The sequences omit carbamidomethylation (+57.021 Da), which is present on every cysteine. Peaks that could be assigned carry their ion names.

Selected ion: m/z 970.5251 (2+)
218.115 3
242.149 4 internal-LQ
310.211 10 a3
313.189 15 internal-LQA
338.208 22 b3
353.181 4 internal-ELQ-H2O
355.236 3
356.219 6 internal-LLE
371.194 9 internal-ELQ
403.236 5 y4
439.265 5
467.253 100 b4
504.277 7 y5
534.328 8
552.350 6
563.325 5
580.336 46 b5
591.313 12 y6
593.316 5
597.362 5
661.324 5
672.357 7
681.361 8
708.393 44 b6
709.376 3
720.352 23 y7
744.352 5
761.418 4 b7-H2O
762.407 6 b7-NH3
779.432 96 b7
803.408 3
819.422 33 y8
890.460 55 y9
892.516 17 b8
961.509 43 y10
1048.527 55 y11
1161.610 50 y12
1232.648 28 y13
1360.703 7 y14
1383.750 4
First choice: [-17.0265]-QLLELQALSAAVESTGQAK
Estimated confidence: 99%
Modifications: cyclisation to pyroglutamate on the N-terminus; Elemental formula: C84H142N22O30; Monoisotopic mass: 1939.0262 Da; Error: +4.9 ppm; Explained intensity: 90%

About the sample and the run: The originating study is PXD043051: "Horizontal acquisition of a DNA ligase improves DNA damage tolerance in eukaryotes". Biological source: Adineta vaga. Sample details: material: whole animal soluble protein extract. Protease used: trypsin. Instrument | timsTOF Pro.